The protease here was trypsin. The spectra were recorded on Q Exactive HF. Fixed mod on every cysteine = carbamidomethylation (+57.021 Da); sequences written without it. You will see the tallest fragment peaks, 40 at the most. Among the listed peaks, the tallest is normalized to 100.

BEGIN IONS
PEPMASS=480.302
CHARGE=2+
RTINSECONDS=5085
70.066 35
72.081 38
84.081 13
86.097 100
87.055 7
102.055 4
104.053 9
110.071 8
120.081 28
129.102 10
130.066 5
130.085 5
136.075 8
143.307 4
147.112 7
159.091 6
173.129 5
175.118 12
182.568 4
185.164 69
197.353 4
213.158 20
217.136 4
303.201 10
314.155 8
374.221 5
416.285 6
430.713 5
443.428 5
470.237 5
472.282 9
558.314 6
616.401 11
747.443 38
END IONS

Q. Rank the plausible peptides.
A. VIMTVLGVK (very strong)

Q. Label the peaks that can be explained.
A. 72.081 V immonium, 84.081 K-NH3 immonium, 86.097 L/I immonium, 104.053 M immonium, 129.102 y1-H2O, 130.085 y1-NH3, 147.112 y1, 185.164 a2, 213.158 b2, 303.201 y3, 374.221 y7(2+), 416.285 y4, 616.401 y6, 747.443 y7

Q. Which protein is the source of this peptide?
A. Isopentenyl-diphosphate delta-isomerase (fni, A0ABN3ZF24), residues 308 to 316.

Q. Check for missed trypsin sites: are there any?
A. The peptide contains none.

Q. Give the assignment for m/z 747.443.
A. The ion y7 gives the peak at m/z 747.443; it corresponds to the last 7 residues (MTVLGVK), charge 1+.